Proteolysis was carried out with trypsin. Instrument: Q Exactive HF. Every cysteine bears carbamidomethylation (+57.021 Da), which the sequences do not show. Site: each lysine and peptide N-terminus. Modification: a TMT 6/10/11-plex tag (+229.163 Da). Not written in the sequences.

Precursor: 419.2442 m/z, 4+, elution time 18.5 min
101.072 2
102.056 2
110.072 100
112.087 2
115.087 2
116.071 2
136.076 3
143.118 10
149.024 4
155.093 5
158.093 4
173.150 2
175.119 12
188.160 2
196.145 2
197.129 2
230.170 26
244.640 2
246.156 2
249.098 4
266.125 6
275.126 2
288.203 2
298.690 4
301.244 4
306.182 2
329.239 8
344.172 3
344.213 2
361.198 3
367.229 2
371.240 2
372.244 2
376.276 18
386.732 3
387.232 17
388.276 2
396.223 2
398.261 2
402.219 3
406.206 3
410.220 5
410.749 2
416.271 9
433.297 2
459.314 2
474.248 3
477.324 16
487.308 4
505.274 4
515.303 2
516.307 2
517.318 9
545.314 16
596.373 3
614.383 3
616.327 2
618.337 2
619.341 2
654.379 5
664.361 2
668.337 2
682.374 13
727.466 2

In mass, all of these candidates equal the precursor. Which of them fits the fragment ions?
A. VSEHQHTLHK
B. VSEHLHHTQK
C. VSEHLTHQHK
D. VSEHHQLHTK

D, that is, VSEHHQLHTK. Matching b and y ions: 7 for A, 5 for B, 5 for C and 10 for D.

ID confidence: 99%
Assigned peaks:
imm H	110.072
whole tag	230.170
y(1)	376.276
y(2)	477.324
b(3)	545.314
b(4)	682.374
b(2)	416.271
a(3)	517.318
b(1)	329.239
internal HQ	266.125
a(4)	654.379
b(5)^2	410.220
a(1)	301.244
y(3)-H2O^2	298.690
y(3)	614.383
y(3)-H2O	596.373
b(6)^2	474.248
imm Q	101.072
b(4)-H2O	664.361
imm E	102.056
a(2)	388.276
y(2)-H2O	459.314
internal HH	275.126
y(4)	727.466
b(2)-H2O	398.261